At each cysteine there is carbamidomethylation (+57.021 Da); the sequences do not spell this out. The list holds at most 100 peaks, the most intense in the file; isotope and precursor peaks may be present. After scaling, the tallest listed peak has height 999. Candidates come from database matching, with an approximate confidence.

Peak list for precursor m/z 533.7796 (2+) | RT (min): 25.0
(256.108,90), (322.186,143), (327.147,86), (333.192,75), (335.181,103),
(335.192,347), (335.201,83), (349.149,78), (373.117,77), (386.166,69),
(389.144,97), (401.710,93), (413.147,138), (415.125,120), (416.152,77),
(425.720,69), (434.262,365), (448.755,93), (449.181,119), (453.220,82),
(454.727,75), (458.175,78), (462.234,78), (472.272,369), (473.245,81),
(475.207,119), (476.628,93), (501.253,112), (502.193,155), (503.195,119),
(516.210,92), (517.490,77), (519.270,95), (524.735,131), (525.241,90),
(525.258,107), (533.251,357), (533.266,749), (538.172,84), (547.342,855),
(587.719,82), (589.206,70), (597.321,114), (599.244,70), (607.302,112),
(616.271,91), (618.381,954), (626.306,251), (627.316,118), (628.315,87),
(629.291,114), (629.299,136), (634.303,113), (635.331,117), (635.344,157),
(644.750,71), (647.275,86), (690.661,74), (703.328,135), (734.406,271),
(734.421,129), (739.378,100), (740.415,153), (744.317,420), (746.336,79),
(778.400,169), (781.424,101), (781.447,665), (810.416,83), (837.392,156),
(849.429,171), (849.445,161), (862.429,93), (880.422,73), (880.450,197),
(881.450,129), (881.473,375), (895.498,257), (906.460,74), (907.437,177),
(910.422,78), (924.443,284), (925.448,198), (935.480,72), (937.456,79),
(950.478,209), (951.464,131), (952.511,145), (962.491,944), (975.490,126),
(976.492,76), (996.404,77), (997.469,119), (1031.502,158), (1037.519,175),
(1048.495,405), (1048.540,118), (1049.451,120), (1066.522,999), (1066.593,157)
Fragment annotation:
mz,ion
335.192,y3
434.262,y4
547.342,y5
618.381,y6
781.447,y7
895.498,y8
952.511,y9
449.181,b4
935.480,y9-NH3
616.271,b6-NH3
525.258,prec-NH3^2+
349.149,internal NYA
462.234,internal NYAL
Rank 1: NGNYALVSTK
Reliability: very strong
Modified residues: none
Molecular formula: C46H75N13O16
Error: -0.8 ppm
Matched intensity: 23%
Bond coverage: 7 of 9
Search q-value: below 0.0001
Protein: Uncharacterized protein (D1632_12990, A0A3M7L968)
Protein positions: 104-113
Taxon: Chryseobacterium nematophagum
Observed mass: 1065.545 Da

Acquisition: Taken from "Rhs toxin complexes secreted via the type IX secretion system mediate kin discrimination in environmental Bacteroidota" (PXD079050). The biological material was derived from Chryseobacterium nematophagum. The sample: material: culture supernatant (secreted proteins); time: overnight culture; extract: TCA precipitation. The protein sample was treated with trypsin for digestion. What were the spectra measured on? timsTOF HT.